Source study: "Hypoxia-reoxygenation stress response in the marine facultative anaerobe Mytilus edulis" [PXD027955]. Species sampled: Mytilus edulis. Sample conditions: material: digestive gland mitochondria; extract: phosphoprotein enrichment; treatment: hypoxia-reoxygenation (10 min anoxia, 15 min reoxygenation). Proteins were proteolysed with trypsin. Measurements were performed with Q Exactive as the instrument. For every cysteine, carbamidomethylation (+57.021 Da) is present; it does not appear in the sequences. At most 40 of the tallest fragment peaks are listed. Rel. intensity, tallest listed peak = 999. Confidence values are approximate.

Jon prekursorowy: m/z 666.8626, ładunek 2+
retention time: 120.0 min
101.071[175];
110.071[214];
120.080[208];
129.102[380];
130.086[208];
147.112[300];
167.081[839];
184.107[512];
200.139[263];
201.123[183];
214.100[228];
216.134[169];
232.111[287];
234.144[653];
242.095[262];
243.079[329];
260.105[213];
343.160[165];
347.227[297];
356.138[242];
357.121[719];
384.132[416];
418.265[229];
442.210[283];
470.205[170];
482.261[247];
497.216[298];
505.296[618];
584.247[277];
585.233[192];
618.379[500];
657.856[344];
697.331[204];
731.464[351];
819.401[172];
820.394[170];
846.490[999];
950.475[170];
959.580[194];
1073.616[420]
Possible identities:
1) QMNIDLLSALSK - very strong
Explained intensity: 69%
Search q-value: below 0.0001
Observed mass: 1331.711 Da
Interpreted peaks: 101.071 -> a1+, 129.102 -> y1-H2O+, 130.086 -> y1-NH3+, 147.112 -> y1+, 201.123 -> internal LS, 216.134 -> y2-H2O+, 232.111 -> a2+, 234.144 -> y2+, 242.095 -> b2-H2O+, 243.079 -> b2-NH3+, 260.105 -> b2+, 343.160 -> internal NID, 347.227 -> y3+, 356.138 -> b3-H2O+, 357.121 -> b3-NH3+, 418.265 -> y4+, 470.205 -> b4-NH3+, 505.296 -> y5+, 584.247 -> b5-H2O+, 585.233 -> b5-NH3+, 618.379 -> y6+, 657.856 -> p-H2O++, 697.331 -> b6-H2O+, 731.464 -> y7+, 846.490 -> y8+, 959.580 -> y9+, 1073.616 -> y10+